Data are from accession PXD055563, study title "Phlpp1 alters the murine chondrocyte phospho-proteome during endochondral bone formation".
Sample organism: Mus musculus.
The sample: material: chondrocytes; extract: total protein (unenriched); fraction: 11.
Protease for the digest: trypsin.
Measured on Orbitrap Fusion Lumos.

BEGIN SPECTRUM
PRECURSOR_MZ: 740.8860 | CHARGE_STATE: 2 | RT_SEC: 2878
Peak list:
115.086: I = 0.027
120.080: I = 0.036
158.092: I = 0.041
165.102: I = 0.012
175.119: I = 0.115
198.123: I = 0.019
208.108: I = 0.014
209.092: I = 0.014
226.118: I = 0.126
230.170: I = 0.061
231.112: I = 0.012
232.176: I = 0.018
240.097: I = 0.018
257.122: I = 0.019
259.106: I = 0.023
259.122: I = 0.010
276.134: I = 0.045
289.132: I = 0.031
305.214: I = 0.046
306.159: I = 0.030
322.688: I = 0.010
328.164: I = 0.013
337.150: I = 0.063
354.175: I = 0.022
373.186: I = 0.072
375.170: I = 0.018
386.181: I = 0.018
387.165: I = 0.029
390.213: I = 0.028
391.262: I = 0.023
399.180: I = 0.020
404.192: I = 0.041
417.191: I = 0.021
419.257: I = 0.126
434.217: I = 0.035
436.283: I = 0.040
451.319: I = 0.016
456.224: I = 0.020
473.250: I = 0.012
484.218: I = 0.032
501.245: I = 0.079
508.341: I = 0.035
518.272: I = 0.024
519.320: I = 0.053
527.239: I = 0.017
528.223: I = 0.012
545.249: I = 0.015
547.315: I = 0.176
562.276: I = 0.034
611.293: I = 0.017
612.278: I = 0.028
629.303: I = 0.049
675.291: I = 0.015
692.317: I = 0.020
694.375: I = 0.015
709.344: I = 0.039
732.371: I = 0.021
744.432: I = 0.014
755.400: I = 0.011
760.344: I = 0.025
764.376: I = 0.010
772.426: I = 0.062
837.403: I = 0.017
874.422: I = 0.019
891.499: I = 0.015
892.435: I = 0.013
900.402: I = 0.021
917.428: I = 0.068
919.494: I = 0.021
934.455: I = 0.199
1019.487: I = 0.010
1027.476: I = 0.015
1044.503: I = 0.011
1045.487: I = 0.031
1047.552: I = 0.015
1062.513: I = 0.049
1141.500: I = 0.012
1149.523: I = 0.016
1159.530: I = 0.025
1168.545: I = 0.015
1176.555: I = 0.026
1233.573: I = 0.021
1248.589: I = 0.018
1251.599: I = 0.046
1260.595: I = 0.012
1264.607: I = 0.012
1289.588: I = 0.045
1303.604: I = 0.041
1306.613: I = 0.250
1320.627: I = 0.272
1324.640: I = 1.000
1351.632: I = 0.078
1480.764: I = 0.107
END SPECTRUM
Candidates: {"[TMTpro]-NQPQFQQMR": "99%"}
Elemental formula: C57[13C]7H102N18[15N]2O18S; Backbone bonds with an ion: 8 of 8; Protein: UV excision repair protein RAD23 homolog B (Rad23b, P54728); Stretches of unproven order: none
Peak annotations:
120.080: Imm-F
158.092: y1-NH3
175.119: y1
289.132: y2-NH3
305.214: cleaved tag
306.159: y2
354.175: QPQ internal
373.186: PQF internal
391.262: a1
404.192: QFQ internal
417.191: y3-NH3
419.257: b1
434.217: y3
501.245: QPQF internal
519.320: a2
545.249: y4-NH3
547.315: b2
562.276: y4
629.303: PQFQQ internal
692.317: y5-NH3
709.344: y5
732.371: precursor-NH3^2+
744.432: a4
755.400: b4-NH3
760.344: PQFQQM internal
772.426: b4
837.403: y6
891.499: a5
917.428: y7-NH3
919.494: b5
934.455: y7
1045.487: y8-NH3
1047.552: b6
1062.513: y8
1480.764: precursor